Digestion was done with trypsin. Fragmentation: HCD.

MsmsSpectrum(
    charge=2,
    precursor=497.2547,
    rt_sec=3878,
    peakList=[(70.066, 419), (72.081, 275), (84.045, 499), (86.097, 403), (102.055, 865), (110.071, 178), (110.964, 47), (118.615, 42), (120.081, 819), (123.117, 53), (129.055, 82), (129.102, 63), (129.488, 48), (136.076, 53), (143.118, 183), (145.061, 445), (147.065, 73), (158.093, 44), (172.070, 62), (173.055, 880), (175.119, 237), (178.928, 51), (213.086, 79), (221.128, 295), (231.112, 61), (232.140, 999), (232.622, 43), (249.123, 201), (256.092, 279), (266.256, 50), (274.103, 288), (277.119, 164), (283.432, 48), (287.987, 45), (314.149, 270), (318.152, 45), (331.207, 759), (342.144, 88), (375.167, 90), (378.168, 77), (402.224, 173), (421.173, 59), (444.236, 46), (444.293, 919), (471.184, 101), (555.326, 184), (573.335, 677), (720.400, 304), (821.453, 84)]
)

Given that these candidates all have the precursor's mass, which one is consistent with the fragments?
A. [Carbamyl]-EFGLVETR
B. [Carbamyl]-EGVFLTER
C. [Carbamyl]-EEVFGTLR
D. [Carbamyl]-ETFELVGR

Option D: [Carbamyl]-ETFELVGR. Ion types: b and y; matched: 3 for A, 3 for B, 3 for C and 10 for D.

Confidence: 99%
Fragment ions: 232.140 is y(2) | 444.293 is y(4) | 173.055 is b(1) | 102.055 is imm E | 120.081 is imm F | 331.207 is y(3) | 573.335 is y(5) | 84.045 is imm E-H2O | 145.061 is a(1) | 86.097 is imm L/I | 720.400 is y(6) | 221.128 is int(TF-CO) | 274.103 is b(2) | 256.092 is b(2)-H2O | 72.081 is imm V | 175.119 is y(1) | 249.123 is int(TF) | 555.326 is y(5)-H2O | 402.224 is y(7)-H2O²⁺ | 277.119 is int(FE) | 821.453 is y(7) | 378.168 is int(TFE) | 231.112 is int(TF-H2O) | 421.173 is b(3) | 158.093 is y(1)-NH3